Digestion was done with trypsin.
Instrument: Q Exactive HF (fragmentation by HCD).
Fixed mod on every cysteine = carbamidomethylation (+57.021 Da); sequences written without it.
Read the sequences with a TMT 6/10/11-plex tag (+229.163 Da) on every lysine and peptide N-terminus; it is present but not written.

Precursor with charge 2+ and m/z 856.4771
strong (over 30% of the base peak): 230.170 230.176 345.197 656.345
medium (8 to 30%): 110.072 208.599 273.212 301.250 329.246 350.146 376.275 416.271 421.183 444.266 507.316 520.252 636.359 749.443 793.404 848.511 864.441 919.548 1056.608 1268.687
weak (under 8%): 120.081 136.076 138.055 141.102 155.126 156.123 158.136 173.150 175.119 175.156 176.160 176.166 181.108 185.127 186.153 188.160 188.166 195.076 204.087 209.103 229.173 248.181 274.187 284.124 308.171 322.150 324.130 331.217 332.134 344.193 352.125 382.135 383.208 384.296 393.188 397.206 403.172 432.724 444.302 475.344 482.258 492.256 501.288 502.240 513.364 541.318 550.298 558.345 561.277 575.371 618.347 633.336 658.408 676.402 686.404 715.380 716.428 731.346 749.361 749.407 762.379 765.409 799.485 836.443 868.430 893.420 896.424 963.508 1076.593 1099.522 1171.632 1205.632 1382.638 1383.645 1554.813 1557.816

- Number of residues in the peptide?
  The peptide is 11 residues long.

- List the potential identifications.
  1. DVPDHAVLEMK, near certain

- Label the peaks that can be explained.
  110.072 is H immonium, 181.108 is internal-HA-CO, 209.103 is internal-HA, 230.170 is intact tag, 308.171 is internal-HAV, 324.130 is internal-DHA, 345.197 is b1+, 350.146 is internal-PDH, 376.275 is y1+, 397.206 is b5++, 416.271 is a2+, 421.183 is internal-PDHA, 432.724 is b6++, 444.266 is b2+, 482.258 is b7++, 507.316 is y2+, 520.252 is internal-PDHAV, 541.318 is b3+, 618.347 is y3-H2O+, 633.336 is internal-PDHAVL, 636.359 is y3+, 656.345 is b4+, 749.443 is y4+, 765.409 is a5+, 793.404 is b5+, 836.443 is a6+, 848.511 is y5+, 864.441 is b6+, 919.548 is y6+, 963.508 is b7+, 1056.608 is y7+, 1076.593 is b8+, 1171.632 is y8+, 1205.632 is b9+, 1268.687 is y9+

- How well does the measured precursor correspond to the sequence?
  The error is +0.9 ppm, given a calculated m/z of 856.4763.

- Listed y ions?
  y1, y2, y3, y4, y5, y6, y7, y8 and y9.

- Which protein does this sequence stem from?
  Heterogeneous nuclear ribonucleoprotein U-like protein 1 (HNRNPUL1, Q9BUJ2), residues 552 to 562.